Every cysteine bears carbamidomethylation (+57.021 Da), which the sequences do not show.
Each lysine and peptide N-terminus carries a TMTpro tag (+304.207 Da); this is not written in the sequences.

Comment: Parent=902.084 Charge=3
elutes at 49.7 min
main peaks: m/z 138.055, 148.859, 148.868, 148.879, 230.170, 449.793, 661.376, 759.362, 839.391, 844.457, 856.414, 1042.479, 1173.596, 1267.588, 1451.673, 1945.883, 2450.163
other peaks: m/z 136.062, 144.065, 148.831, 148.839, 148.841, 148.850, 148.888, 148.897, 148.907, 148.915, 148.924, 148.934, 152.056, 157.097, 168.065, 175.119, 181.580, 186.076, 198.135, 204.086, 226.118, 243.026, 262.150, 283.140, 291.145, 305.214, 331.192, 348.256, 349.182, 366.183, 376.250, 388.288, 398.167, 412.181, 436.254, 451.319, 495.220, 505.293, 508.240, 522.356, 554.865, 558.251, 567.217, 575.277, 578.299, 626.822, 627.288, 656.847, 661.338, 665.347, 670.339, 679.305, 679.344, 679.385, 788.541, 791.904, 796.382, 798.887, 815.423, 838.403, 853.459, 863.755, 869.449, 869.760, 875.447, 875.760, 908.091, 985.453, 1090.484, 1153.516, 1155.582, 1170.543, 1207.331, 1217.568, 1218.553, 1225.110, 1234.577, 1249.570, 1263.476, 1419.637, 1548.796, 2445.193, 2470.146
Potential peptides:
1) MRS[+79.9663]PPGENPSPQGEPPSPESSR (secure, 99%)
Modifications: phosphorylation on S3 | Formula: C103[13C]7H176N31[15N]2O42PS | Monoisotopic mass: 2703.2284 Da | Backbone bonds with an ion: 11 of 21 | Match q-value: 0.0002 | Source protein: Zinc finger protein 496 (Znf496, Q5SXI5) | Species: Mus musculus | Neutral mass: 2703.230 Da | Order not fixed by the main ion series: R2-N8, P9-S10, E14-P15, P16-S17, P18-E19
Explained peaks:
y1 175.119
int. PQ 226.118
y2 262.150
int. PQG 283.140
intact tag 305.214
b3-H3PO4 2+ 331.192
y3 349.182
int. PGEN 398.167
int. PQGE 412.181
b1 436.254
int. PPGEN 495.220
int. PPSPE 508.240
y5-NH3 558.251
y5 575.277
b8-H3PO4 2+ 578.299
b9-H3PO4 2+ 626.822
b8 2+ 627.288
b3-H3PO4 661.376
b10-H3PO4 2+ 670.339
b4-H2O 838.403
y9 985.453
y10 1042.479
y11-NH3 1153.516
b8-H3PO4 1155.582
y11 1170.543
y12-H2O 1249.570
y12 1267.588
b10-H2O 1419.637
y14 1451.673
b15 1945.883

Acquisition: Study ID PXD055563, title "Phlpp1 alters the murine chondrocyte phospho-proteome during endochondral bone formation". This sample is of Mus musculus origin. Digestion enzyme: trypsin. Measured on Orbitrap Fusion Lumos.